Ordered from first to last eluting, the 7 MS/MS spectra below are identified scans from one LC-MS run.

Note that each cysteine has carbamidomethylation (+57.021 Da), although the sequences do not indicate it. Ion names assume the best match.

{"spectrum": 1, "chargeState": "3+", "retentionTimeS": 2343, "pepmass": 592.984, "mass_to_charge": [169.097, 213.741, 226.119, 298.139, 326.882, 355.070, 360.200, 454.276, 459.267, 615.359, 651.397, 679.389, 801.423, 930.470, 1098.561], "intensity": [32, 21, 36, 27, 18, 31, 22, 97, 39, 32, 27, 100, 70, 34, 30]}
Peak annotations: 169.10 (int PA), 226.12 (int PQ), 298.14 (int PAE), 360.20 (y3), 454.28 (b4), 459.27 (y4), 615.36 (y6), 651.40 (a6), 679.39 (b6), 801.42 (y8), 930.47 (y9), 1098.56 (y11)
Top candidate: RTPVPQPAEGEGVVANR, 0.90
Modified residues: none | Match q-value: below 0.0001 | Residues whose order the peaks leave open: R1-V4, P5-Q6, P7-A8, G10-E11, G12-V13, A15-R17

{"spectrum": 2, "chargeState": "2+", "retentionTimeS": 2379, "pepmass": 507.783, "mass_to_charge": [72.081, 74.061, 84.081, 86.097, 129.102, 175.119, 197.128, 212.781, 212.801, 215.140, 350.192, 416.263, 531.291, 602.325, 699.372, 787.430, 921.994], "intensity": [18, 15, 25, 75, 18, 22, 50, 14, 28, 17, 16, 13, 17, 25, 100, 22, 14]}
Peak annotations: 74.06 (T immonium), 86.10 (L/I immonium), 175.12 (y1), 197.13 (b2-H2O), 215.14 (b2), 350.19 (y6^2), 416.26 (y3), 531.29 (y4), 602.33 (y5), 699.37 (y6)
Top candidate: ITTPADLQR, 0.99
Modified residues: none | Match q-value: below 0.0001 | Residues whose order the peaks leave open: I1-T2, L7-Q8

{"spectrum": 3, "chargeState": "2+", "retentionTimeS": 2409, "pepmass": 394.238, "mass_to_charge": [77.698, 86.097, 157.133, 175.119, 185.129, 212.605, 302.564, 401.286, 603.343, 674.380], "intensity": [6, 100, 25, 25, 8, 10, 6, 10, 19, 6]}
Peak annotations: 86.10 (L/I immonium), 157.13 (a2), 175.12 (y1), 185.13 (b2), 401.29 (y3), 603.34 (y5), 674.38 (y6)
Top candidate: IASDLIR, 0.98
Modified residues: none | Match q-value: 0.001 | Residues whose order the peaks leave open: S3-D4

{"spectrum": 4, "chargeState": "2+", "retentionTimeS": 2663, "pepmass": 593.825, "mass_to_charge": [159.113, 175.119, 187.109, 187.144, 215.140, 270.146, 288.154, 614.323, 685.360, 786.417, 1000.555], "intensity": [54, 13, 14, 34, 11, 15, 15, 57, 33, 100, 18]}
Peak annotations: 159.11 (a2), 175.12 (y1), 187.11 (b2), 187.14 (int TI-CO), 215.14 (int TI), 270.15 (b3-H2O), 288.15 (b3), 614.32 (y5), 685.36 (y6), 786.42 (y7), 1000.56 (y9)
Top candidate: SVTITAPVQDR, 0.99
Modified residues: none | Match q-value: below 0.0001 | Residues whose order the peaks leave open: S1-V2, P7-D10

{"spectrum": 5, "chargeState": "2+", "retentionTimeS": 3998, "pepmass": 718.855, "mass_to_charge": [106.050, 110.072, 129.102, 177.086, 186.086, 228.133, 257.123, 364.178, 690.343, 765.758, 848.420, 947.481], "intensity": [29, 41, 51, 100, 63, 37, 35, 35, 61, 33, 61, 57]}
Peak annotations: 106.05 (y1), 177.09 (y2), 186.09 (int QG), 228.13 (int VQ), 257.12 (int GGAA), 690.34 (b6), 848.42 (b8), 947.48 (b9)
Top candidate: DAKEFVSAVQGGAAS, 0.90
Modified residues: none | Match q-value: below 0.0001 | Residues whose order the peaks leave open: D1-V6, S7-A8, Q10-A13

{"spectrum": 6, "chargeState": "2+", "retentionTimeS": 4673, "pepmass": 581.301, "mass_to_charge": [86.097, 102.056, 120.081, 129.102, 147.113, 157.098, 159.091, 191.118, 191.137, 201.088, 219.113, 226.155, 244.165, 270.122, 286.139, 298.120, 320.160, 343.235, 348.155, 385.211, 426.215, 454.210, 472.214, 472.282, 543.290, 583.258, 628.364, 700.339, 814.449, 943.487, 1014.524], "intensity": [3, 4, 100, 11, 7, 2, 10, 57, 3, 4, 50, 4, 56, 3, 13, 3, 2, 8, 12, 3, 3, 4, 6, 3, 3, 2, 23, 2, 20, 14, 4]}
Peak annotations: 102.06 (E immonium), 120.08 (F immonium), 129.10 (y1-H2O), 147.11 (y1), 157.10 (int GV), 159.09 (W immonium), 191.12 (a2), 201.09 (int AE), 219.11 (b2), 226.16 (y2-H2O), 244.17 (y2), 286.14 (int GVE), 320.16 (a3), 343.24 (y3), 348.16 (b3), 385.21 (int GVEV), 472.28 (y4), 628.36 (y6), 814.45 (y7), 943.49 (y8), 1014.52 (y9)
Top candidate: FAEWGVEVPK, 0.99
Modified residues: none | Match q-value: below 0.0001 | From protein: Sugar ABC transporter substrate-binding protein (MLI01_04550, A0A4Y4B514) | Residues whose order the peaks leave open: G5-V6

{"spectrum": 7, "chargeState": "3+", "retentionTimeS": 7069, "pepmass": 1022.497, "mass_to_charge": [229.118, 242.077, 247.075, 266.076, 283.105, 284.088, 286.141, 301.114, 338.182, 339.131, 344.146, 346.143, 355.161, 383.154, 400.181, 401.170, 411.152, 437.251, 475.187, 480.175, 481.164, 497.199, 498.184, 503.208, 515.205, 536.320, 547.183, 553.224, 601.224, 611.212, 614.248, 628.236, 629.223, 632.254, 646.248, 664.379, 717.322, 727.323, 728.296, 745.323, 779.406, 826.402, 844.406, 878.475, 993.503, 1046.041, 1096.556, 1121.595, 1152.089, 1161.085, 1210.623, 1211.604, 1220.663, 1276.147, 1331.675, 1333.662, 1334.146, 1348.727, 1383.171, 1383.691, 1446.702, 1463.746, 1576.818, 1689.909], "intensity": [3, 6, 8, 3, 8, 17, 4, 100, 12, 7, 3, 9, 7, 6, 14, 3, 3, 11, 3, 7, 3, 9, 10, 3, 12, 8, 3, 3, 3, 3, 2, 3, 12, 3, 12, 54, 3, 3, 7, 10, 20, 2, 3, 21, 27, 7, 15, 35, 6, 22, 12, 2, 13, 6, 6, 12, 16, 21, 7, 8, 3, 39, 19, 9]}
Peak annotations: 229.12 (int EV), 247.08 (int DM), 283.11 (b3-H2O), 284.09 (b3-NH3), 286.14 (int GEV), 301.11 (b3), 338.18 (y2), 344.15 (int EVD), 346.14 (int VDM), 383.15 (b4-NH3), 400.18 (b4), 401.17 (int GEVD), 437.25 (y3), 475.19 (int EVDM), 497.20 (b5-H2O), 498.18 (b5-NH3), 515.21 (b5), 536.32 (y4), 628.24 (b6-H2O), 629.22 (b6-NH3), 646.25 (b6), 664.38 (y6), 717.32 (a7), 728.30 (b7-NH3), 745.32 (b7), 779.41 (y7), 878.48 (y8), 993.50 (y9), 1046.04 (y19^2), 1096.56 (y20^2), 1121.60 (y10), 1152.09 (y21-H2O^2), 1161.09 (y21^2), 1210.62 (y22^2), 1220.66 (y11), 1276.15 (y23^2), 1331.68 (y12-NH3), 1333.66 (y24^2), 1348.73 (y12), 1383.17 (y25^2), 1446.70 (y13-NH3), 1463.75 (y13), 1576.82 (y14), 1689.91 (y15)
Top candidate: NGEVDMVETGSQELIDQVKDVDGAVVYR, 0.99
Modified residues: none | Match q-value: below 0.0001 | Residues whose order the peaks leave open: N1-E3, G10-E13, G23-A24, Y27-R28

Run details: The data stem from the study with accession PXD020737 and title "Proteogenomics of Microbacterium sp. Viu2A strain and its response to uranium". The sample under study is from Microbacterium sp. Shotgun proteomics of the bacterium Microbacterium sp. Viu2A exposed to 10 µM uranyl nitrate versus an unexposed control. Cells were sampled 30 min, 4 h and 24 h after exposure, and proteins were identified against a database derived from the strain's complete genome. Proteins separated briefly by SDS-PAGE, excised as polyacrylamide bands, trypsin-digested; peptides analysed by nanoLC-MS/MS on a Q Exactive HF with a 180-min gradient. Conditions of this sample: strain: Viu2A. Proteins were proteolysed with trypsin. The experiment used Q Exactive HF as its mass spectrometer.